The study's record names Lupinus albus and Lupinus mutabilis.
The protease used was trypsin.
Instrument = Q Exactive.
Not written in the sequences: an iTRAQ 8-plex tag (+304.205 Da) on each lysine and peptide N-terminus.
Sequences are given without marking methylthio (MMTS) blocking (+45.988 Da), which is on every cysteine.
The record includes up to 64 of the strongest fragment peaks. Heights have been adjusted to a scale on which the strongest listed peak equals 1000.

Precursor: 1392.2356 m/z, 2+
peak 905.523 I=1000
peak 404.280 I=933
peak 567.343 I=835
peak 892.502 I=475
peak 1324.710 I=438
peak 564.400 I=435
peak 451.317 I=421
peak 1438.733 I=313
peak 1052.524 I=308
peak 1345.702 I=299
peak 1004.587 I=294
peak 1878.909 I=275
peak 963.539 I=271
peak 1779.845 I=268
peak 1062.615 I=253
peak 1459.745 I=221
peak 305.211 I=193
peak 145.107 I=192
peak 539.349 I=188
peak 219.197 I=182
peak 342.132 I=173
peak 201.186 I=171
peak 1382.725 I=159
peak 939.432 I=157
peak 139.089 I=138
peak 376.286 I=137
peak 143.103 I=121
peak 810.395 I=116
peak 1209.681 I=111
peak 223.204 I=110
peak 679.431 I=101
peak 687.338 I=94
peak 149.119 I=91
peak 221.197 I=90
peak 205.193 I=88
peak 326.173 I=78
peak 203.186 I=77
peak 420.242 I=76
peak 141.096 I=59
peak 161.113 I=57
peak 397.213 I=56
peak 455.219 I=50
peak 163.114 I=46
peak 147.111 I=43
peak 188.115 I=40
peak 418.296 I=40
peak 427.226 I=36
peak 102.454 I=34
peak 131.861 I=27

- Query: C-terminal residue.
  K, that is, lysine.

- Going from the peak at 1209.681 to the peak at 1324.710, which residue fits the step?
  The peaks are 115.029 apart, matching aspartate (D) with residue mass 115.027.

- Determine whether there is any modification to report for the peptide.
  Nope.

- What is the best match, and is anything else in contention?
  VYPLDAVFDNPEDVPEDIK (very high)

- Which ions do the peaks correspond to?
  m/z 905.52: y5
m/z 404.28: b1
m/z 567.34: b2
m/z 892.50: b5
m/z 1324.71: b9
m/z 564.40: y2
m/z 451.32: y1
m/z 1438.73: b10
m/z 1345.70: y9
m/z 1004.59: y6
m/z 1878.91: b14
m/z 963.54: b6
m/z 1779.85: b13
m/z 1062.62: b7
m/z 1459.75: y10
m/z 305.21: whole tag
m/z 539.35: a2
m/z 376.29: a1
m/z 1209.68: b8
m/z 679.43: y3